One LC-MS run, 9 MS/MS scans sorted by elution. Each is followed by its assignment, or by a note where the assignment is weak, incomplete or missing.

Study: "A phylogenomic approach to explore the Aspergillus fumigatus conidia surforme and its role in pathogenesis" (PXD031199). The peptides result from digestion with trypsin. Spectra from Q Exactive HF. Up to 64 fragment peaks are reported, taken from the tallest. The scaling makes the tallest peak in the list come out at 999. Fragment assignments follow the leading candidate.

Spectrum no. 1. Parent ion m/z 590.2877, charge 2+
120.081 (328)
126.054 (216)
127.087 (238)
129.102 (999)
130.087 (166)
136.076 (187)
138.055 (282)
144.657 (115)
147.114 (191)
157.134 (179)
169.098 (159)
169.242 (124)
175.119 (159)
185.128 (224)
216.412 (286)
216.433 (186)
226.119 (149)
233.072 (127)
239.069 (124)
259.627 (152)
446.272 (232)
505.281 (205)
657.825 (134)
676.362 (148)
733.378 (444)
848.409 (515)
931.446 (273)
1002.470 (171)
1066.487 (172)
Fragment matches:
- y1, 175.119
- y4, 446.272
- y6, 676.362
- y7, 733.378
- y8, 848.409
- y10, 1066.487
- b2, 185.128
- y9-CH4SO, 931.446
- a2, 157.134
Best candidate: IAM[Oxidation]DGTEGLTR - high
Molecular formula: C47H82N14O19S; Precursor error: +0.6 ppm; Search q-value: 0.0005; Order taken from the database: T6-E7, G8-T10

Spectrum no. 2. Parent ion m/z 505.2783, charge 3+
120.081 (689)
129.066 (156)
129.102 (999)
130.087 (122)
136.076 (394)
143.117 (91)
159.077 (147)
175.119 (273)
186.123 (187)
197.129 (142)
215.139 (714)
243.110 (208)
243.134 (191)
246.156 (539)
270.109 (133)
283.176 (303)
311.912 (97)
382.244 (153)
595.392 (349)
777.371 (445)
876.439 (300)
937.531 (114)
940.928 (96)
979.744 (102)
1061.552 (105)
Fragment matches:
- y1, 175.119
- y2, 246.156
- y7, 777.371
- y8, 876.439
- y10, 1061.552
- b2, 243.134
- a2, 215.139
- internal PGK, 283.176
- internal PGKV, 382.244
Best candidate: EIIPGKVSTEVDAR - fairly high
Molecular formula: C65H112N18O23; Precursor error: -1.1 ppm; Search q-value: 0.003; Order taken from the database: E1-I2, I3-P4, G5-K6, S8-D12

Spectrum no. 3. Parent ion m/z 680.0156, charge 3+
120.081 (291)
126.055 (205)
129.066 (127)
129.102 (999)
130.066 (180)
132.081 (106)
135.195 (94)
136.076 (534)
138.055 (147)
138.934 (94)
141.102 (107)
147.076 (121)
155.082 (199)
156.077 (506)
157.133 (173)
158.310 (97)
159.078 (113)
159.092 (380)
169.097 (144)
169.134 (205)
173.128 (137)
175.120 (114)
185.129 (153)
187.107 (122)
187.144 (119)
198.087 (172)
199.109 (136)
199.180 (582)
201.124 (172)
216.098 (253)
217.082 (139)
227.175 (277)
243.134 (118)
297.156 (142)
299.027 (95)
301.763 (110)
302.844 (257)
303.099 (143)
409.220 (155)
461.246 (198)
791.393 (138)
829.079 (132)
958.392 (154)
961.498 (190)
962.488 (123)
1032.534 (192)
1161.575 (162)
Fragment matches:
- y1, 175.120
- y4, 461.246
- y7, 791.393
- y9, 961.498
- y10, 1032.534
- y11, 1161.575
- y19²⁺, 962.488
- b2, 227.175
- a2, 199.180
- internal ASG-H2O, 198.087
- internal ASG, 216.098
- immonium F, 120.081
Best candidate: IIASGTGEFEAGISKDGQTR selected as M+1 - fairly high
Molecular formula: C86H141N25O32; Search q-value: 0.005; Order taken from the database: A3-F9, G12-I13, S14-D16, G17-T19

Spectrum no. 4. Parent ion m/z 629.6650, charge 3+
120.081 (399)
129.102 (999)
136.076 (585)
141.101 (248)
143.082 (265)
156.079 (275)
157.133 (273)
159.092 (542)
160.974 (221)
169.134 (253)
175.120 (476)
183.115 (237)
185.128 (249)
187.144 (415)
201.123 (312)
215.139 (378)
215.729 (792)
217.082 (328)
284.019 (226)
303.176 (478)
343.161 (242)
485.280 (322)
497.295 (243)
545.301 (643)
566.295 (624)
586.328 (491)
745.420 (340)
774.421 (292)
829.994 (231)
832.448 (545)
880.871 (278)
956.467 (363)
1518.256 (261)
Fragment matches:
- y1, 175.120
- y2, 303.176
- y4, 545.301
- y6, 745.420
- y7, 832.448
- b2, 143.082
- b4, 343.161
- b10, 956.467
Best candidate: AAEAKASPTEVSSILEQR - fairly high
Molecular formula: C79H135N23O30; Precursor error: -0.7 ppm; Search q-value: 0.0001; Order taken from the database: E3-A4, K5-E10, S13-I14, L15-E16

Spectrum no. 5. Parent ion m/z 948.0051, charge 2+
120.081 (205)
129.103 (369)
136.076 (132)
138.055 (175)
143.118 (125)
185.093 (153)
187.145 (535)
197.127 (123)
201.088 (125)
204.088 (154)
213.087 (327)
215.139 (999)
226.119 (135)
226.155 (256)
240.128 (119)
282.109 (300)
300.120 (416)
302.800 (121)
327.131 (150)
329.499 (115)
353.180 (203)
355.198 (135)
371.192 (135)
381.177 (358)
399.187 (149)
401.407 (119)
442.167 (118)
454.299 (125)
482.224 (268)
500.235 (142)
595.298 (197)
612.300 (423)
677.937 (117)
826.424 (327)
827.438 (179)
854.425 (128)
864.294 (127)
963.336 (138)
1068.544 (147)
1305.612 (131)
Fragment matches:
- y7, 826.424
- y9, 1068.544
- b2, 215.139
- b8, 827.438
- b2-H2O, 197.127
- b6-H2O, 595.298
- a2, 187.145
- internal PDS-H2O, 282.109
- internal PDS, 300.120
- internal EPK, 355.198
- internal PDSV, 399.187
- internal PDSVT, 500.235
- internal PKEEQ, 612.300
Best candidate: TLPDSVTIIEPKEEQPV - low

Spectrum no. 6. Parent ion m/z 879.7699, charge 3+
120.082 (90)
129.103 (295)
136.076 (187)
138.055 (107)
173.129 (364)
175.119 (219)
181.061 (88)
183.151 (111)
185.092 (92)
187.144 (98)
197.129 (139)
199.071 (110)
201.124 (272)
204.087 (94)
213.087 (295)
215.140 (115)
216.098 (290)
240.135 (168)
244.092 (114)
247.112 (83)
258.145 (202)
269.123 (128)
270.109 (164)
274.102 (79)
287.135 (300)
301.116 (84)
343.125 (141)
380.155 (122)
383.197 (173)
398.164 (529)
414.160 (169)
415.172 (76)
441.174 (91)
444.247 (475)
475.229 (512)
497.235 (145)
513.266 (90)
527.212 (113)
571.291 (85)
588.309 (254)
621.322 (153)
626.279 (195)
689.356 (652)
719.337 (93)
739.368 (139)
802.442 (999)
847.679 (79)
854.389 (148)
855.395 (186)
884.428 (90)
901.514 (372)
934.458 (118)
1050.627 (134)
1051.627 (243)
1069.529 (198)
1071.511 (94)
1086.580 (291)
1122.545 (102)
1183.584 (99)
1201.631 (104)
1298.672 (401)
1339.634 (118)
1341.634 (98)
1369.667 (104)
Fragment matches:
- y1, 175.119
- y4, 475.229
- y5, 588.309
- y6, 689.356
- y7, 802.442
- y8, 901.514
- y10, 1086.580
- y11, 1201.631
- y12, 1298.672
- b2, 216.098
- b9, 934.458
- b12, 1339.634
- y2-NH3, 287.135
- y5-NH3, 571.291
- y11-H2O, 1183.584
- b2-NH3, 199.071
- internal SL-CO, 173.129
- internal PD-CO, 185.092
- internal IT-CO, 187.144
- internal IT-H2O, 197.129
- internal SL, 201.124
- internal PD, 213.087
- internal IT, 215.140
- internal EK-H2O, 240.135
- internal NE, 244.092
- internal EK, 258.145
- internal PDG, 270.109
- internal DGQ, 301.116
- internal PDGQV, 497.235
- immonium Y, 136.076
Best candidate: SQSSSLEKSYELPDGQVITIGNER - fairly high
Molecular formula: C111H181N31O43; Precursor error: -1.9 ppm; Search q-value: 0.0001; Order taken from the database: S1-Q2, S3-S9, Y10-L12, G15-Q16, G21-E23

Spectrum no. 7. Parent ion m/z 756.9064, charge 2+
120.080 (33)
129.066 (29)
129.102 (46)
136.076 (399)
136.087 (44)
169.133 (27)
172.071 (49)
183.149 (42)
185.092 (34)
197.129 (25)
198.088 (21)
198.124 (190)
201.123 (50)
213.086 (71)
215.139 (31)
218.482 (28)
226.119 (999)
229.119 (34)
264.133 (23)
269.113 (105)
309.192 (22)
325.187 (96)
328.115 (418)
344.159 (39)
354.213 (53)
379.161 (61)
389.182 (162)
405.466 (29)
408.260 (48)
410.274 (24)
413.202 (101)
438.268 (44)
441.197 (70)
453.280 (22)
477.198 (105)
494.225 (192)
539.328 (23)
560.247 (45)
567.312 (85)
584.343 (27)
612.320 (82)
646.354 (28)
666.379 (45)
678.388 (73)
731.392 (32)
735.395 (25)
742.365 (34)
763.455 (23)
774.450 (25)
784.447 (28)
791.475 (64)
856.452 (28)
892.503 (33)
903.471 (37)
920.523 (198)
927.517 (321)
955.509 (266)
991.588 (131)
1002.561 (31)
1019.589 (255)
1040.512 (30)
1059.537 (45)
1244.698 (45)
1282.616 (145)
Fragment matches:
- y2, 269.113
- y4, 494.225
- b4, 354.213
- b7, 678.388
- b8, 791.475
- b9, 920.523
- b10, 1019.589
- b12, 1244.698
- y3-H2O, 379.161
- y4-NH3, 477.198
- b8-NH3, 774.450
- b10-NH3, 1002.561
- a10, 991.588
- internal GPA, 226.119
- internal PLN, 325.187
- internal PQY, 389.182
- internal PLNL, 438.268
- internal PLNLE, 567.312
- internal PLNLEV, 666.379
- immonium Y, 136.076
Best candidate: KGPAPLNLEVPQYS - fairly high
Molecular formula: C69H109N17O21; Precursor error: -0.1 ppm; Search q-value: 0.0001; Order taken from the database: K1-A4, P5-N7, P11-Q12, Y13-S14

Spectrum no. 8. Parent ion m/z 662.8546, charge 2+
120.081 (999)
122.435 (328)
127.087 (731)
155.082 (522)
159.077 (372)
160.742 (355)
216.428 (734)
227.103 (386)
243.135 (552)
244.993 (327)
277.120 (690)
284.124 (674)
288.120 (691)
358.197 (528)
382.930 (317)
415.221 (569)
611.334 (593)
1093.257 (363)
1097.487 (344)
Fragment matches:
- y3, 358.197
- y4, 415.221
- y6, 611.334
- b2, 159.077
- b3, 288.120
- y2-H2O, 243.135
- internal GPE, 284.124
Best candidate: TGEIVDVPVGPEL - fairly high
Molecular formula: C59H97N13O21; Precursor error: +1.8 ppm; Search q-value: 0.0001; Order taken from the database: T1-G2, I4-V7, P8-V9, P11-L13

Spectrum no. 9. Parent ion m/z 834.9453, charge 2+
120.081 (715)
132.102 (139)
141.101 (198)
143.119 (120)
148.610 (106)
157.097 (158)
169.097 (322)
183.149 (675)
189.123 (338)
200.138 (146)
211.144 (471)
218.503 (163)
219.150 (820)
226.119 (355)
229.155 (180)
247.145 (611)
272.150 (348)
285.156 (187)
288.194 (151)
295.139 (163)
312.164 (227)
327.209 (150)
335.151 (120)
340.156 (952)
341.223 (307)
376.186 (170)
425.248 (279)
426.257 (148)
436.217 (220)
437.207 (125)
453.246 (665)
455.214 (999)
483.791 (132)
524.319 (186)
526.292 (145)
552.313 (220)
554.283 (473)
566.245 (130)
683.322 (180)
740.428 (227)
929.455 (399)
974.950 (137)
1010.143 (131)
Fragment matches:
- y1, 132.102
- y2, 189.123
- y3, 288.194
- y8, 740.428
- b2, 247.145
- b3, 376.186
- b8, 929.455
- a2, 219.150
- internal PAG, 226.119
- internal GNI, 285.156
- internal PAGNI, 453.246
- internal PIED, 455.214
- internal PAGNIV, 552.313
- internal PIEDV, 554.283
- immonium F, 120.081
Best candidate: FVEPIEDVPAGNIVGL - fairly high
Molecular formula: C77H121N17O24; Precursor error: -0.6 ppm; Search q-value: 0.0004; Order taken from the database: F1-V2, P4-V8, P9-I13